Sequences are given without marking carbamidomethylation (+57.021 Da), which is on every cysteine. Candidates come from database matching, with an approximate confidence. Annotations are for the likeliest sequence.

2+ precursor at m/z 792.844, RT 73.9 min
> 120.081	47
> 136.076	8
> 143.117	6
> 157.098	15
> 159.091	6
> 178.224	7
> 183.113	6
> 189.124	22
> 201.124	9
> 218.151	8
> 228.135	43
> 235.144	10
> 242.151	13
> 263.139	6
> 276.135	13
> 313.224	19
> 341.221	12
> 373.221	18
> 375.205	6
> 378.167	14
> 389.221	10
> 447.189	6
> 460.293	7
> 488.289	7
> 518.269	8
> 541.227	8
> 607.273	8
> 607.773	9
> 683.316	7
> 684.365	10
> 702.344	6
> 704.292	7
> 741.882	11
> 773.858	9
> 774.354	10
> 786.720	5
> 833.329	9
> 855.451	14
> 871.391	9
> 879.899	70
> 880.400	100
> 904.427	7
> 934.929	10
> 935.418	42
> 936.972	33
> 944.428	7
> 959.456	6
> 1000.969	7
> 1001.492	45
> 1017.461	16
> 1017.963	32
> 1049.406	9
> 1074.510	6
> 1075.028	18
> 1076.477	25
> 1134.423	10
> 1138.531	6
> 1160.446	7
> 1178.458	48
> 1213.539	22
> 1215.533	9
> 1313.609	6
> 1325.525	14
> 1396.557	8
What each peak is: y2 at 189.124; b2 at 263.139; b3 at 378.167; b4 at 541.227; b5 at 704.292; b6 at 833.329; b8 at 1049.406; b9 at 1178.458; b10 at 1325.525; b11 at 1396.557; y3-H2O at 242.151; y4-H2O at 389.221; y5-H2O at 518.269; b9-H2O at 1160.446; a2 at 235.144; Imm-F at 120.081; Imm-Y at 136.076
Assignment: VYDYYETDEFAVA, probability 99%
Elemental formula: C74H97N13O26
Theoretical neutral mass: 1583.6668 Da
Bonds covered: 9 of 12
Organism: Bos taurus
Precursor neutral mass: 1583.673 Da
Order not fixed by the main ion series: V1-Y2, T7-D8, V12-A13

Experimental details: Sample source (organism): Mus musculus. Recorded for this sample: strain: MIN6; material: small extracellular vesicles from beta cells. The peptides result from digestion with trypsin. Acquisition details: instrument Orbitrap Fusion Lumos, fragmentation HCD.